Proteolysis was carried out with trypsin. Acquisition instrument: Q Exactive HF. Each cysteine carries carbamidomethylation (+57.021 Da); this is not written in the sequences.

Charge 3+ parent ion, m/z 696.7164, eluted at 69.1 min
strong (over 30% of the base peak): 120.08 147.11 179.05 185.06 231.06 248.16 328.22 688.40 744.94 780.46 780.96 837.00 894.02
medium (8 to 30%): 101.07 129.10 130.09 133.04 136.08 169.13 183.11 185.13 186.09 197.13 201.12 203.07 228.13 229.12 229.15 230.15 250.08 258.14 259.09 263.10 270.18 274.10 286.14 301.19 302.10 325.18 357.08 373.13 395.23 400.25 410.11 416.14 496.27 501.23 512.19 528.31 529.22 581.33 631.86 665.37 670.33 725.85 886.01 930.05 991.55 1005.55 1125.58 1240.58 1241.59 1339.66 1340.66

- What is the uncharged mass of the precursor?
  2087.127 Da, which is the difference m/z − 1.00728 multiplied by 3.

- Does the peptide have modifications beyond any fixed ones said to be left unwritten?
  No, none to report.

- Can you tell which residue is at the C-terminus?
  It is lysine (K).

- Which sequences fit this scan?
  DDANLALLTRPELGITFTK [confident]

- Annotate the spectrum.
  imm(F) (120.08), y1-H2O (129.10), y1-NH3 (130.09), y1 (147.11), LA internal (185.13), AN internal (186.09), a2 (203.07), NL internal (228.13), y2-H2O (230.15), b2 (231.06), y2 (248.16), a3 (274.10), b3 (302.10), LLT internal (328.22), y3 (395.23), b4 (416.14), y4 (496.27), a5 (501.23), b5-NH3 (512.19), b5 (529.22), y10^2+ (581.33), y11^2+ (631.86), y12^2+ (688.40), y13^2+ (744.94), y14^2+ (780.46), y14^2+ M+1 (780.96), y15^2+ (837.00), y16^2+ (894.02), y9 (1005.55)

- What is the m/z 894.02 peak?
  m/z 894.02 is assigned as y16^2+, that is, the last 16 residues (NLALLTRPELGITFTK), charge 2+.